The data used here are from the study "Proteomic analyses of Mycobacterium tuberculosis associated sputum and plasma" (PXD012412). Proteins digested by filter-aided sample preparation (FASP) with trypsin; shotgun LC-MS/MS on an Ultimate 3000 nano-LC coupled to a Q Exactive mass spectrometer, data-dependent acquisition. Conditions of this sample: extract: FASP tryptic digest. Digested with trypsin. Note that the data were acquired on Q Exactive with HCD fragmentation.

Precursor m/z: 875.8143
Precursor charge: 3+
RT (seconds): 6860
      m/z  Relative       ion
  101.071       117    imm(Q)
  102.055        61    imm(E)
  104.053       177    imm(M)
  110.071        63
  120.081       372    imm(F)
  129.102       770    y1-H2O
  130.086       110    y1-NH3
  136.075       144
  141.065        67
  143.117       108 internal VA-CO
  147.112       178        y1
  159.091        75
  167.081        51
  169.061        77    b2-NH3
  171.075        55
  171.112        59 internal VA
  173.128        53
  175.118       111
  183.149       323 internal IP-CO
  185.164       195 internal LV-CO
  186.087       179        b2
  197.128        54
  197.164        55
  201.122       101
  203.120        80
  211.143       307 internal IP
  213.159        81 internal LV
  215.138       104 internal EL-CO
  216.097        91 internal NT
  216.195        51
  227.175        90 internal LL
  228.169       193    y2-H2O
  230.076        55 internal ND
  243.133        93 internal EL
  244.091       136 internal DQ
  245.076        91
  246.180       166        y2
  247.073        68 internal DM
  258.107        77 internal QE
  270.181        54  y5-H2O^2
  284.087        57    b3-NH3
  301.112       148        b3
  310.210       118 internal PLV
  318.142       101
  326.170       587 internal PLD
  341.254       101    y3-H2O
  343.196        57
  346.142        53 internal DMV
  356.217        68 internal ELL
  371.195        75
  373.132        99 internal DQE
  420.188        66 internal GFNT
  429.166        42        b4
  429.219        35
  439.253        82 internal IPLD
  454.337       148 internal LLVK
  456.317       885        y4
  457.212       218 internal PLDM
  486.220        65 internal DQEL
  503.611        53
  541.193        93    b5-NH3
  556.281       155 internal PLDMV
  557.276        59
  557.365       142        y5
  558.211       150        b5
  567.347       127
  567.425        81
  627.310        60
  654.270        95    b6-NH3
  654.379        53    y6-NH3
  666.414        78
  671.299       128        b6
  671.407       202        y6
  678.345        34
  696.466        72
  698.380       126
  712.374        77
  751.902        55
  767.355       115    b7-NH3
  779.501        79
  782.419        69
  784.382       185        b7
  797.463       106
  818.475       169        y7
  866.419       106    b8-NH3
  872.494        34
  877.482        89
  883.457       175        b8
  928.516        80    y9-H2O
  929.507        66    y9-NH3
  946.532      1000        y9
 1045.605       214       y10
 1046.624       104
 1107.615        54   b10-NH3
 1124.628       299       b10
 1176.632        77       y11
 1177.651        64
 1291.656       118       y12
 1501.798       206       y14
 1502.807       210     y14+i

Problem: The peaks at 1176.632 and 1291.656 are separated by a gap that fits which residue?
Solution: The gap comes to 115.024. The residue that fits is aspartate (D), residue mass 115.027.

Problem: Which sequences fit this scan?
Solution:
#1 ANDQELLVKIPLDMVAGFNTPLVK	firm

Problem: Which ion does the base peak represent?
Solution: At m/z 946.532: y9, corresponding to the last 9 residues (AGFNTPLVK), charge 1+.

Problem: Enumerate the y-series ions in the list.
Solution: y1, y2, y4, y5, y6, y7, y9, y10, y11, y12 and y14.

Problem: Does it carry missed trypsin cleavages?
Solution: 1 left uncut: after K9.

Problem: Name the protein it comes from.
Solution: BPI fold-containing family B member 1 (BPIFB1, Q8TDL5, Homo sapiens), residues 103 to 126.